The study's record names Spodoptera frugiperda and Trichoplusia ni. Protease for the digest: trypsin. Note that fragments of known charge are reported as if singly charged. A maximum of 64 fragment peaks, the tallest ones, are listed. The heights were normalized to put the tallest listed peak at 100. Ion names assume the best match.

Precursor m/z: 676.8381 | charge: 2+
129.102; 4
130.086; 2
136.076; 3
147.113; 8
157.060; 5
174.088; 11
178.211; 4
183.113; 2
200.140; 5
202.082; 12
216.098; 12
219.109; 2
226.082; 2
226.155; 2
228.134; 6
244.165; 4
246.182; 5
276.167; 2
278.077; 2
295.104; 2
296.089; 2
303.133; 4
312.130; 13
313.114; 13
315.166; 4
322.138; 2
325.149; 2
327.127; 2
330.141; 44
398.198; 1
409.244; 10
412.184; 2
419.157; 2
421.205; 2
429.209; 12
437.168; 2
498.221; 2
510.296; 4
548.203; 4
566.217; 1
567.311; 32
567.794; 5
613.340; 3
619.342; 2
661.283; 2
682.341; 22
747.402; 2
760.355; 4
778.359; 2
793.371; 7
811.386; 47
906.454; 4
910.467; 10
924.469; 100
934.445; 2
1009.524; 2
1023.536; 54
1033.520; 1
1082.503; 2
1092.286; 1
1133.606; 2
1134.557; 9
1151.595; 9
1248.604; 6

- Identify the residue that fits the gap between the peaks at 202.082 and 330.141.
  Subtraction gives 128.059, which matches the residue mass of glutamine (Q) (128.059).

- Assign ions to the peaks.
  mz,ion
147.11,y1
246.18,y2
409.24,y3
510.30,y4
567.31,y5
682.34,y6
811.39,y7
924.47,y8
1023.54,y9
1151.60,y10
202.08,b2
330.14,b3
429.21,b4
129.10,y1-H2O
130.09,y1-NH3
793.37,y7-H2O
906.45,y8-H2O
1134.56,y10-NH3
567.79,y10-NH3++
312.13,b3-H2O
313.11,b3-NH3
412.18,b4-NH3
174.09,a2
200.14,int QV-CO
216.10,int SQ
228.13,int QV
315.17,int SQV
322.14,int GTY
437.17,int DGTY
136.08,immonium Y

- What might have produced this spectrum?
  NSQVLEDGTYVK (confidence 99%)

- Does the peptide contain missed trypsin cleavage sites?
  It has none.

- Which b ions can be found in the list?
  b2, b3 and b4.

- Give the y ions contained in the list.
  y1, y2, y3, y4, y5, y6, y7, y8, y9 and y10.

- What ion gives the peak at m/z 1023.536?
  The annotation at m/z 1023.536 is y9, which stands for the last 9 residues (VLEDGTYVK), charge 1+.